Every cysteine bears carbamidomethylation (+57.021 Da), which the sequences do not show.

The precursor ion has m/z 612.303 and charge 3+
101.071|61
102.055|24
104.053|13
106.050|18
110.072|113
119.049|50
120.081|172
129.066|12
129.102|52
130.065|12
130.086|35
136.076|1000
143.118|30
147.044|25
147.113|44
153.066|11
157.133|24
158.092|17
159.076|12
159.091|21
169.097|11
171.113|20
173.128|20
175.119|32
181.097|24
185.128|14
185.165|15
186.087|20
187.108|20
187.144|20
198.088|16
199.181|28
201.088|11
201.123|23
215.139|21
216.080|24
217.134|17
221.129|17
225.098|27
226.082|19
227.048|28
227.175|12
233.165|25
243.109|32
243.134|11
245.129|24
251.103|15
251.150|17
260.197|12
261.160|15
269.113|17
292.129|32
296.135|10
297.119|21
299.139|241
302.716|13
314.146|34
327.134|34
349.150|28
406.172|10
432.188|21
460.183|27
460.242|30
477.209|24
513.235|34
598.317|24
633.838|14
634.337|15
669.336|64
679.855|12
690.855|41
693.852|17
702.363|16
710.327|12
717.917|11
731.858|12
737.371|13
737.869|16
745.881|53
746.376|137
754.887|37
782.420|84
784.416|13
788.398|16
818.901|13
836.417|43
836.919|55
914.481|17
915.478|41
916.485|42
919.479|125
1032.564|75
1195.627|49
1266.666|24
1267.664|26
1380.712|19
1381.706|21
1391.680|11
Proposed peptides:
1. YYQNAYLHLRPFYS [very high]
Modifications: none | Matched intensity: 71% | Measured neutral mass: 1833.887 Da
Fragment ions:
101.071,immonium Q
106.050,y_1
110.072,immonium H
120.081,immonium F
136.076,immonium Y
158.092,int NA-CO
186.087,int NA
217.134,int PF-CO
243.109,int QN
245.129,int PF
251.103,y_2-H2O
251.150,int LH
269.113,y_2
292.129,int YQ
299.139,a_2
314.146,int QNA
327.134,b_2
349.150,int NAY
406.172,int YQN
460.242,y_7^2+
477.209,int YQNA
513.235,y_4
598.317,y_9^2+
633.838,y_10^2+
634.337,y_10^2+ isotope
669.336,y_5
690.855,y_11^2+
745.881,y_12-H2O^2+
746.376,y_12-NH3^2+
754.887,y_12^2+
782.420,y_6
836.417,y_13^2+
836.919,y_13^2+ isotope
919.479,y_7
1032.564,y_8
1195.627,y_9
1266.666,y_10
1267.664,y_10 isotope
1380.712,y_11
1381.706,y_11 isotope

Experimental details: Biological source: Homo sapiens. Sample conditions: material: saliva; clinical group: healthy; fraction: 8. How were the ions fragmented? By HCD.